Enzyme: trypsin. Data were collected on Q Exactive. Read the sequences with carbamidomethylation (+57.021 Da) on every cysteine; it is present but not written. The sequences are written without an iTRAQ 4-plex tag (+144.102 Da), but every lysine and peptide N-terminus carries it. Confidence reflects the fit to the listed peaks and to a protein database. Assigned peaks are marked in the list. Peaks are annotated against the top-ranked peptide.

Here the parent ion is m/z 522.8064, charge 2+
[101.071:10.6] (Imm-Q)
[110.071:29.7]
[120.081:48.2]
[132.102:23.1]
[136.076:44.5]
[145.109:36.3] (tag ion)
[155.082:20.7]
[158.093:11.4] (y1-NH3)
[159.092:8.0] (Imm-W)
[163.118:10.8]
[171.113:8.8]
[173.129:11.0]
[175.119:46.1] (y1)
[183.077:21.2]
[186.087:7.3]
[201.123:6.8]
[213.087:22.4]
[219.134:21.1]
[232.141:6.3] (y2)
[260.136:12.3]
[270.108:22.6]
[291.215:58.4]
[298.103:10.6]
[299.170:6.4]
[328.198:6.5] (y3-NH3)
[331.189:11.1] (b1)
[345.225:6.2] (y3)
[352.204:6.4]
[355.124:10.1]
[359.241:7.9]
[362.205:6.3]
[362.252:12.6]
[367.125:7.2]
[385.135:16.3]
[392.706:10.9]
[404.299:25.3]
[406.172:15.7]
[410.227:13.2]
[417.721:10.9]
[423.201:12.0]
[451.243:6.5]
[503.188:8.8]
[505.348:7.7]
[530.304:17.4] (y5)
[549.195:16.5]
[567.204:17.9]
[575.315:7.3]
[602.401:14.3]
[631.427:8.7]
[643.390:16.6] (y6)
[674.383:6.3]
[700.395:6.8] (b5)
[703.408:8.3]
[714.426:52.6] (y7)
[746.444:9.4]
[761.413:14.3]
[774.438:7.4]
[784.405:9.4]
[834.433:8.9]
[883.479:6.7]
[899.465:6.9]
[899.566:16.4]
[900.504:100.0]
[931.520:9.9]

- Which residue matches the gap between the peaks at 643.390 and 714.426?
  The spacing of 71.036 matches alanine (A), whose residue mass is 71.037.

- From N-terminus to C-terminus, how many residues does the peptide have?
  8 residues in total.

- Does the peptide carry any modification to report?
  No, none.

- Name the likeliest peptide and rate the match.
  1) WALGQLGR (confidence 0.99)

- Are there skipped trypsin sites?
  None present.

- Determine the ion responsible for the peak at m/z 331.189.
  m/z 331.189 corresponds to b1, i.e. the first residue (W), charge 1+.

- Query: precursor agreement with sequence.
  The theoretical m/z is 522.8072, which gives an error of -1.5 ppm.